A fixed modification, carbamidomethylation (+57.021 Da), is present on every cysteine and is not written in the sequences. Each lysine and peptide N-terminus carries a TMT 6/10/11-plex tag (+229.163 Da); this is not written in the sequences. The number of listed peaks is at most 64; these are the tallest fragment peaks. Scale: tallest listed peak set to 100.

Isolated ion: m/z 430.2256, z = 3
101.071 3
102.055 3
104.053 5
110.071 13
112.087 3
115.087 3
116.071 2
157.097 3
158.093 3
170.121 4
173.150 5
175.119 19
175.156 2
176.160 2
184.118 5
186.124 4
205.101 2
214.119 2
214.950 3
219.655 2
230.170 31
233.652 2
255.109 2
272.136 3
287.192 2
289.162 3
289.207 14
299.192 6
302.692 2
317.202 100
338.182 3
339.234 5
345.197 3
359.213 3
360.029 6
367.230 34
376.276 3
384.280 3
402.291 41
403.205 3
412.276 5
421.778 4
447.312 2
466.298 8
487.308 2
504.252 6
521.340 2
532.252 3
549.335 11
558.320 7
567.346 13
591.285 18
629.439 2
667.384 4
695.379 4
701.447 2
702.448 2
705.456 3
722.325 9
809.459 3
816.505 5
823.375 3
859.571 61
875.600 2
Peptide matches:
1) HVTMSTNNR, almost certain, 99%
Chemical formula: C49[13C]4H90N17[15N]O17S; Calculated monoisotopic mass: 1287.6557 Da; Matched intensity: 36%; Bonds covered: 8 of 8; From protein: Tudor domain-containing protein 7 (TDRD7, Q8NHU6); Protein positions: 180-188; Protein's organism: Homo sapiens
What each peak is: 175.119 -> y_1; 289.162 -> y_2; 403.205 -> y_3; 504.252 -> y_4; 591.285 -> y_5; 722.325 -> y_6; 823.375 -> y_7; 367.230 -> b_1; 184.118 -> b_1^2+; 466.298 -> b_2; 233.652 -> b_2^2+; 567.346 -> b_3; 158.093 -> y_1-NH3; 272.136 -> y_2-NH3; 549.335 -> b_3-H2O; 339.234 -> a_1; 104.053 -> Imm-M; 110.071 -> Imm-H; 112.087 -> Imm-R-NH3; 230.170 -> cleaved tag

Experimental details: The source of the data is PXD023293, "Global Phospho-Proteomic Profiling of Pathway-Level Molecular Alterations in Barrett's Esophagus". Sample source (organism): Homo sapiens. Biopsies lysed in 8 M urea, homogenized, reduced/alkylated, trypsin digested, TMT-11plex labelled and pooled; offline reverse-phase fractionation (discovery cohort); TiO2 phosphopeptide enrichment; Easy nLC 1200 nanoflow LC on Q Exactive HF-X, HCD; MaxQuant search. The sample: material: esophageal biopsy; multiplexed: Barrett's esophagus, paired adjacent normal and non-Barrett's control biopsies. Digest: trypsin. Data were collected on Q Exactive HF-X. These are deconvoluted peaks, so an ion of higher charge, the precursor included, can appear at its 1+ m/z.